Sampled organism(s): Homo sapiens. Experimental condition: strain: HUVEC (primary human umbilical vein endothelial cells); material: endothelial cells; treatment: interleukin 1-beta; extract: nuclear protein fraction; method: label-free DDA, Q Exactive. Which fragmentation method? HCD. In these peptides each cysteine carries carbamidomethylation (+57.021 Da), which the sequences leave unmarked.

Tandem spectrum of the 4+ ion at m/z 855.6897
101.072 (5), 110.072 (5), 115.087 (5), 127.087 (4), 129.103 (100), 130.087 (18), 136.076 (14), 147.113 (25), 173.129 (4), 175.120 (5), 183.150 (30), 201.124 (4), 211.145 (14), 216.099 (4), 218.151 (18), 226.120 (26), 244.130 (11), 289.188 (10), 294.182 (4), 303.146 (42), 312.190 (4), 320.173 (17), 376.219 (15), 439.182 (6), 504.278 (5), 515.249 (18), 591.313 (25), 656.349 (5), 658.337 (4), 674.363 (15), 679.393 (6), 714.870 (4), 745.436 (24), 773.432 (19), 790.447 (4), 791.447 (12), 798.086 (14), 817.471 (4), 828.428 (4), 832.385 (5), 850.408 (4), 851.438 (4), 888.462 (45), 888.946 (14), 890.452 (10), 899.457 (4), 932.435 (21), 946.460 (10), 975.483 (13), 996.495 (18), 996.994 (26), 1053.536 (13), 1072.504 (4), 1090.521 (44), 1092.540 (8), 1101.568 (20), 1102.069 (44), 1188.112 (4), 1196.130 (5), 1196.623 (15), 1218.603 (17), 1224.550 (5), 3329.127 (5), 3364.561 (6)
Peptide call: YRPLGSVN[Deamidated]SDKPLTNPRPPSVGGPPEDSGASAAK, probability 0.99
Modified residues: deamidation on N8
Molecular formula: C147H235N43O51
Monoisotopic mass: 3418.7117 Da
Precursor mass error: +5.3 ppm
Explained intensity: 80%
Bonds covered: 18 of 33
From protein: PALM2-AKAP2 fusion protein (PALM2AKAP2, Q9Y2D5)
Taxon: Homo sapiens
Residues the ladder does not order: Y1-R2, P3-S6, T14-N15, P16-G23, P25-D27, G29-A30
Peak identities:
| m/z | ion |
|---|---|
| 147.11 | y1 |
| 218.15 | y2 |
| 289.19 | y3 |
| 376.22 | y4 |
| 504.28 | y6 |
| 591.31 | y7 |
| 932.44 | y10 |
| 515.25 | y11^2 |
| 888.95 | y19^2 |
| 996.50 | y21^2 |
| 1101.57 | y23^2 |
| 320.17 | b2 |
| 674.36 | b6 |
| 773.43 | b7 |
| 888.46 | b8 |
| 975.48 | b9 |
| 1090.52 | b10 |
| 1218.60 | b11 |
| 658.34 | b12^2 |
| 1196.13 | b23^2 |
| 129.10 | y1-H2O |
| 130.09 | y1-NH3 |
| 201.12 | y2-NH3 |
| 244.13 | y6-NH3^2 |
| 303.15 | b2-NH3 |
| 656.35 | b6-H2O |
| 1072.50 | b10-H2O |
| 745.44 | a7 |
| 851.44 | parent-NH3^4 |
| 183.15 | PL-CO internal |
| 211.15 | PL internal |
| 216.10 | TN internal |
| 294.18 | PLT-H2O internal |
| 312.19 | PLT internal |
| 439.18 | PPED internal |
| 679.39 | PLTNPR internal |
| 136.08 | imm. Y |
| 996.99 | y21^2+i |
| 1102.07 | y23^2+i |